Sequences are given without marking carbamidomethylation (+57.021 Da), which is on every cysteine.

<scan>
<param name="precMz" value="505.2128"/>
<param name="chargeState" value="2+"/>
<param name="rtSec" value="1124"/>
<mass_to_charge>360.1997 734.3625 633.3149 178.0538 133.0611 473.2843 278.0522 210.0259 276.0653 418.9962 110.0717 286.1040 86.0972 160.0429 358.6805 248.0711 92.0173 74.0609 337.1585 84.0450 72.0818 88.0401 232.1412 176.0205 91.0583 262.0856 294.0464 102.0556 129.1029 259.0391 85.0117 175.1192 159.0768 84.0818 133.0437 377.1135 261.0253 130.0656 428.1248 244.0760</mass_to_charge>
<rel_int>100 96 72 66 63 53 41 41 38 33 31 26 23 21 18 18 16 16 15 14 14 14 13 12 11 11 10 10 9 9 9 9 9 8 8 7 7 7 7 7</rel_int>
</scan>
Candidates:
#1 DCTCIGAGR (0.99)
Modified residues: only the fixed ones | Formula: C37H64N14O15S2 | Monoisotopic mass: 1008.4117 Da | Precursor mass error: -0.6 ppm | Matched intensity: 51% | Taxon: Homo sapiens | Termini: one end was not made by the enzyme
Fragment matches:
- y4, 360.1997
- y7, 734.3625
- y6, 633.3149
- y5, 473.2843
- b2, 276.0653
- L/I immonium, 86.0972
- y7-H2O(2+), 358.6805
- a2, 248.0711
- T immonium, 74.0609
- a1, 88.0401
- y2, 232.1412
- int(CT), 262.0856
- y1, 175.1192
- C(cam) immonium, 133.0437
- b3, 377.1135
- int(CT-H2O), 244.0760

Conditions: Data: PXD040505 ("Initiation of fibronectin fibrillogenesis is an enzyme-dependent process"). Source species: Homo sapiens. The proteins were cleaved with trypsin. Fragmentation was carried out by HCD.